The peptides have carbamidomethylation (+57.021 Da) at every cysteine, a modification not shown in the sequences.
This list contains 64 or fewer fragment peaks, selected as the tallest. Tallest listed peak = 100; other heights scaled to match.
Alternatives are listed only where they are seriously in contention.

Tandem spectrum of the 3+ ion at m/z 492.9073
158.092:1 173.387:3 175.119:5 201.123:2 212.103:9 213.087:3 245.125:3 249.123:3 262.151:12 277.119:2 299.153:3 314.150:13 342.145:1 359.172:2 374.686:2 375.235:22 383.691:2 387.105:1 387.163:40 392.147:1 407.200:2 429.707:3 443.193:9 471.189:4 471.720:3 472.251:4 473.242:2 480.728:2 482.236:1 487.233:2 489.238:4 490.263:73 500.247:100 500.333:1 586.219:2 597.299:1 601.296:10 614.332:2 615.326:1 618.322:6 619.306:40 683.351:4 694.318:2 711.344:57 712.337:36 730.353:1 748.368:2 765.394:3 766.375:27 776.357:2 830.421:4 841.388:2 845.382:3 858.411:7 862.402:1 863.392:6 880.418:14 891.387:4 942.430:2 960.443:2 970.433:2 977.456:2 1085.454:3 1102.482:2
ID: RDDLPNFQ[+0.9840]DISR
Confidence: almost certain, 99%
Mods: deamidation on Q8
Calculated monoisotopic mass: 1475.7005 Da
Precursor error: -0.3 ppm
Intensity explained: 82%
Backbone bonds with an ion: 9 of 11
Source protein: Aspartyl/asparaginyl beta-hydroxylase (FEAC_21390, A0A0D8FS92)
Peak labels:
  158.092 y1-NH3
  175.119 y1
  201.123 internal IS
  212.103 internal PN
  245.125 y2-NH3
  249.123 internal FQ[+0.9840]-CO
  262.151 y2
  277.119 internal FQ[+0.9840]
  299.153 b5++
  359.172 a3
  374.686 y6-H2O++
  375.235 y3
  383.691 y6++
  387.163 b3
  392.147 internal FQ[+0.9840]D
  429.707 b7++
  472.251 y4-H2O
  480.728 y8-NH3++
  482.236 b4-H2O
  487.233 parent-NH3+++
  489.238 y8++
  490.263 y4
  500.247 b4
  597.299 b5
  601.296 y5-H2O
  619.306 y5
  683.351 a6
  694.318 b6-NH3
  711.344 b6
  748.368 y6-H2O
  766.375 y6
  830.421 a7
  841.388 b7-NH3
  858.411 b7
  862.402 y7-H2O
  863.392 y7-NH3
  880.418 y7
  960.443 y8-NH3
  970.433 b8-NH3
  1085.454 b9-NH3
  1102.482 b9

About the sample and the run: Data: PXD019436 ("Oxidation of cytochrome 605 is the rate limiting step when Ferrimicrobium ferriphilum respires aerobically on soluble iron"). Species: Ferrimicrobium acidiphilum DSM 19497. Sample conditions: run type: fraction series; strain: DSM 19497; material: cells; fraction: basic reverse phase fraction 06. The enzyme used for digestion was trypsin. The instrument was Orbitrap Fusion, and the fragmentation method was HCD.